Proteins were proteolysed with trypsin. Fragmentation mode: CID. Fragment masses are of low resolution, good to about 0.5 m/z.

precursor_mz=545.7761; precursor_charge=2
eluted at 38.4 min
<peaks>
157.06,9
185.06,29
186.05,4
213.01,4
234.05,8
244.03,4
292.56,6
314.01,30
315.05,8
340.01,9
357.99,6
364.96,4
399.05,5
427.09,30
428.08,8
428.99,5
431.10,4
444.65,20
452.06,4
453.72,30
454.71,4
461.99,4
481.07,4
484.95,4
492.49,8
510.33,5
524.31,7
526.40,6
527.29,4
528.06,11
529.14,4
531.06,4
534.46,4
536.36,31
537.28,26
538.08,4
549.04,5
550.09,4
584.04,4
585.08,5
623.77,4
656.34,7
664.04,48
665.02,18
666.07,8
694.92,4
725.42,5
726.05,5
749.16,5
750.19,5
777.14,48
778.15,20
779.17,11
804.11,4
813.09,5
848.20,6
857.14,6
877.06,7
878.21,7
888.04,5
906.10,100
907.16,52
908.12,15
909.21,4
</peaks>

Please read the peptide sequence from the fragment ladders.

With m/z 545.7761 and charge 2+, the precursor has a neutral mass of 1089.538 Da.

In the y series, reading runs from the C-terminus and begins at water plus a proton (19.018):
y2 234.05: +215.03 = a gap (could be K/Q + S, or N + T, in either order)
y3 364.96: +130.91 = M
y4 452.06: +87.10 = S
y5 549.04: +96.98 = P
y6 664.04: +115.00 = D
y7 777.14: +113.10 = L/I
y8 906.10: +128.96 = E
Gap between the last y ion and the whole peptide (MH+): 184.44 = a gap (could be A + L/I, or P + S, in either order)

We read the b series from the N-terminus, starting from a proton (1.007):
b2 185.06: +184.05 = a gap (could be A + L/I, or P + S, in either order)
b3 314.01: +128.95 = E
b4 427.09: +113.08 = L/I
b(n) 857.14: +430.05 = an unresolved gap
From the final b ion to the full peptide (MH+, water subtracted): 215.39 = a gap (could be K/Q + S, or N + T, in either order)

What the steps support is [gap 184.05]ELDPSM[gap 215.03]; they leave the rest open. L stands for leucine or isoleucine, which have the same mass.

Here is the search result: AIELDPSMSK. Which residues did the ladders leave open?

AI weighs 184.121, for the gap of 184.05.
SK weighs 215.127, for the gap of 215.03.
Calculated mass 1089.538 Da; observed 1089.538 Da.

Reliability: confident
Annotation: a2 at 157.06, b2 at 185.06, y2 at 234.05, b3 at 314.01, y3 at 364.96, a4 at 399.05, b4 at 427.09, b4 M+1 at 428.08, y8-H2O^2 at 444.65, y4 at 452.06, y8^2 at 453.72, y5-H2O at 531.06, p-H2O^2 at 536.36, y5 at 549.04, y6 at 664.04, y6 M+1 at 665.02, y7 at 777.14, y7 M+1 at 778.15, b8 at 857.14, y8 at 906.10, y8 M+1 at 907.16